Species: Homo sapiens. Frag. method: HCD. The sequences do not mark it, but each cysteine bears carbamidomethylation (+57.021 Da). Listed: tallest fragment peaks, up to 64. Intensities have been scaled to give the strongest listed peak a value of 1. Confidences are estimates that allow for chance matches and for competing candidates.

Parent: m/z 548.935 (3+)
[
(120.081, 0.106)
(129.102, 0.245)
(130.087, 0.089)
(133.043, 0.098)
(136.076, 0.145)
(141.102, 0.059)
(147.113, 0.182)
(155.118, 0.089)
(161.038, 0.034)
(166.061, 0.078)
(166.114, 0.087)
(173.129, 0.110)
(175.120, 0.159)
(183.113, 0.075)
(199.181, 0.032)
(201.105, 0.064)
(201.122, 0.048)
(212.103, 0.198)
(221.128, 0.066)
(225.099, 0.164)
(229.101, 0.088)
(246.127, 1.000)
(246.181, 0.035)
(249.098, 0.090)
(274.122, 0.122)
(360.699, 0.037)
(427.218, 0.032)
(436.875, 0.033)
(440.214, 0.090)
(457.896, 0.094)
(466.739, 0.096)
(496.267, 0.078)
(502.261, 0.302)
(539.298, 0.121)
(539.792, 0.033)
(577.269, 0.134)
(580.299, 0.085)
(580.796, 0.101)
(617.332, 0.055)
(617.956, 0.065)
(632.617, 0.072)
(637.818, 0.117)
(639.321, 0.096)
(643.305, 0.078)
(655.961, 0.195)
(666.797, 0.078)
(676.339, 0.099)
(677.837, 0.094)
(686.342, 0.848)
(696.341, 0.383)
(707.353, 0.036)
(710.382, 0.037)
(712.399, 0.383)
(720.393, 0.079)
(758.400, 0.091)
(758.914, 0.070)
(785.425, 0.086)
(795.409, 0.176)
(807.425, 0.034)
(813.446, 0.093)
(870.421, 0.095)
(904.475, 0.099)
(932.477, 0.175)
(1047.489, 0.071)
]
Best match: CLPNLDHVGHPTER
Est. probability: 0.99
Modifications: only the fixed ones
Elemental formula: C69H109N23O22S
Monoisotopic mass: 1643.7838 Da
Cleavages seen: 10 of 13
Species: Homo sapiens
Measured neutral mass: 1643.783 Da
Peak labels: 175.120 = y1; 502.261 = y4; 639.321 = y5; 696.341 = y6; 795.409 = y7; 932.477 = y8; 466.739 = y8 2+; 1047.489 = y9; 580.796 = y10 2+; 637.818 = y11 2+; 686.342 = y12 2+; 457.896 = y12 3+; 274.122 = b2; 677.837 = y12-NH3 2+; 580.299 = b5-H2O; 133.043 = a1; 246.127 = a2; 212.103 = internal-PN; 440.214 = internal-PNLD; 577.269 = internal-PNLDH; 676.339 = internal-PNLDHV